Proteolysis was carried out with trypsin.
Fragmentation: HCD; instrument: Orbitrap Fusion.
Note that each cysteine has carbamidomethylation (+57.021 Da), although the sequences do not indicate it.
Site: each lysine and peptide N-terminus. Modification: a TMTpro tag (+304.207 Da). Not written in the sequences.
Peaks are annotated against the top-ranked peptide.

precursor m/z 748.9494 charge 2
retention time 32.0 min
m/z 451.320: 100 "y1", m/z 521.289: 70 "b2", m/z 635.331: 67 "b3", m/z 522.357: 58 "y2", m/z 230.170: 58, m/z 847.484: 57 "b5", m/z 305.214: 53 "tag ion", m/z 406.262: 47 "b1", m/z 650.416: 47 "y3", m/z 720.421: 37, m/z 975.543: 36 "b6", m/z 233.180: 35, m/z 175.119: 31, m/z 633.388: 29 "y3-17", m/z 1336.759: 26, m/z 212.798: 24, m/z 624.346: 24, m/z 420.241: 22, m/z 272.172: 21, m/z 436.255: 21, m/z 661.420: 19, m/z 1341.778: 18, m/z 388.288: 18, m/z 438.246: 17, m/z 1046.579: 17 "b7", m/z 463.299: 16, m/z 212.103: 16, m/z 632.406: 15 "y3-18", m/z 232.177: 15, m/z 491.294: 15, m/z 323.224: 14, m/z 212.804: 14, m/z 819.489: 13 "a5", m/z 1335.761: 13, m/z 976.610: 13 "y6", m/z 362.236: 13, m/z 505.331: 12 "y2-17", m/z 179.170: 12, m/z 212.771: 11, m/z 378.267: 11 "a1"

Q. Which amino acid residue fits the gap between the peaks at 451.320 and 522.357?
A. The observed gap, 71.037, agrees with the residue mass of alanine (A), 71.037.

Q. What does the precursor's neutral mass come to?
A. 1495.884 Da, where the mass equals 2 times (m/z − 1.00728).

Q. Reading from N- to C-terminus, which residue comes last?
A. Lysine, symbol K.

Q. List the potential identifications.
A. TDNLVQAK [99%]

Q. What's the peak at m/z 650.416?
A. The peak at m/z 650.416 is the ion y3, which here means the last 3 residues (QAK), charge 1+.

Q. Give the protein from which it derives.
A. Spectrin repeat containing nuclear envelope protein 1 (Syne1, A0ABK0LEP2), residues 5440 to 5447; it is shared, with other genes numbering 1.